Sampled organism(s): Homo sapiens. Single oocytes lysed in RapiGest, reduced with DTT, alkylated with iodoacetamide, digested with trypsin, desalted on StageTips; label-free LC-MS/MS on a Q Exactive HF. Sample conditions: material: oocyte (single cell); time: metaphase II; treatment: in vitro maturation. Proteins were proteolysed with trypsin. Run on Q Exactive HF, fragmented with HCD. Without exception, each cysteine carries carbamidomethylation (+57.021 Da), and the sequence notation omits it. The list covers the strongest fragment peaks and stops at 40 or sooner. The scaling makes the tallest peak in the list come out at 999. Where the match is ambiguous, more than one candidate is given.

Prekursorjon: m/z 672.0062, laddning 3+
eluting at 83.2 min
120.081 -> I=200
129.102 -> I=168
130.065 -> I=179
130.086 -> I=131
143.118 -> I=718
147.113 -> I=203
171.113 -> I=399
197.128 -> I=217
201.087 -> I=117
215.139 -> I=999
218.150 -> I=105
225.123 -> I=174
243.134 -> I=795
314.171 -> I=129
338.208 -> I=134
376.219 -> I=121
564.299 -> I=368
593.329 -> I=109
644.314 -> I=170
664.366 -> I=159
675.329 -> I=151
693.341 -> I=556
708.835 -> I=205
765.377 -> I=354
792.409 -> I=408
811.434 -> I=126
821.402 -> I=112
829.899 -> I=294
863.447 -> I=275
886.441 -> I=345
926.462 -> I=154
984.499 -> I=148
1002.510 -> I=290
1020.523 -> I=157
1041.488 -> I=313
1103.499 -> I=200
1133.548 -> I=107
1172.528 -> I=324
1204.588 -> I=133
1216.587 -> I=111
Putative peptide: no peptide assigned
Measured neutral mass: 2012.997 Da